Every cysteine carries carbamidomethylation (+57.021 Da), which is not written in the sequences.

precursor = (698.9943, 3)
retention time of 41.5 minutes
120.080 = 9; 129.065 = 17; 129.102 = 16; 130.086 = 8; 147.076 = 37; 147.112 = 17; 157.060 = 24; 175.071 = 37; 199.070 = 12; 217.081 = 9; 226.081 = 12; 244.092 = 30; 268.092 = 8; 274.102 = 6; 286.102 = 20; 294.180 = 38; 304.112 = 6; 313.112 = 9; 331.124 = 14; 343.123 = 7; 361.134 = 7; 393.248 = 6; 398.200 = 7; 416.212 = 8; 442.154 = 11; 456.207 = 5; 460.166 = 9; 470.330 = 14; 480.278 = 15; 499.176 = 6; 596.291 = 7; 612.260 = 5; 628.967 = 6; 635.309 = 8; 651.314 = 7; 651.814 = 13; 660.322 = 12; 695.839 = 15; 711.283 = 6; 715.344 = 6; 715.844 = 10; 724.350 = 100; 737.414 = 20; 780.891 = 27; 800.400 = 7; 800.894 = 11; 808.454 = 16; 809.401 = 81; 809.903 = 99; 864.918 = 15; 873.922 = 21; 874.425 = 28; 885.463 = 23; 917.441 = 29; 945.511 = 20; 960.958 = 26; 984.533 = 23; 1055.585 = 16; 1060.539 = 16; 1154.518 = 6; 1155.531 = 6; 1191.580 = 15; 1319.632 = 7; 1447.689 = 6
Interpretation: SSSSEGLGAQMDHAGTVSVFK
How sure: 0.99
Runners-up: none close
PTMs: none
Elemental formula: C87H139N25O33S
Calculated mass: 2093.9688 Da
Matched intensity: 84%
Bonds covered: 17 of 20
Matched peaks: y_1 +K = 147.112 | y_2 +F = 294.180 | y_3 +V = 393.248 | y_4 +S = 480.278 | y_7 +GTV = 737.414 | y_8 +A = 808.454 | y_9 +H = 945.511 | y_10 +D = 1060.539 | y_11 +M = 1191.580 | y_11++ = 596.291 | y_12 +Q = 1319.632 | y_12++ = 660.322 | y_13++ +A = 695.839 | y_14 +G = 1447.689 | y_14++ = 724.350 | y_15++ +L = 780.891 | y_16++ +G = 809.401 | y_17++ +E = 873.922 | y_18++ +S = 917.441 | y_19++ +S = 960.958 | b_2 +SS = 175.071 | y_1-H2O = 129.102 | y_1-NH3 = 130.086 | y_12-H2O++ = 651.314 | y_12-NH3++ = 651.814 | y_14-H2O++ = 715.344 | y_14-NH3++ = 715.844 | y_16-H2O++ = 800.400 | y_16-NH3++ = 800.894 | y_17-H2O++ = 864.918 | b_2-H2O = 157.060 | b_3-H2O = 244.092 | b_4-H2O = 331.124 | b_5-H2O = 460.166 | a_2 = 147.076 | internal-GA = 129.065 | internal-SE-H2O = 199.070 | internal-SE = 217.081 | internal-SEG = 274.102 | internal-SSE-H2O = 286.102 | internal-SSE = 304.112 | internal-SSEG = 361.134 | imm(F) = 120.080 | y_16++ M+1 = 809.903 | y_17++ M+1 = 874.425

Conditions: The sample material stems from Homo sapiens. The fragmentation method was HCD.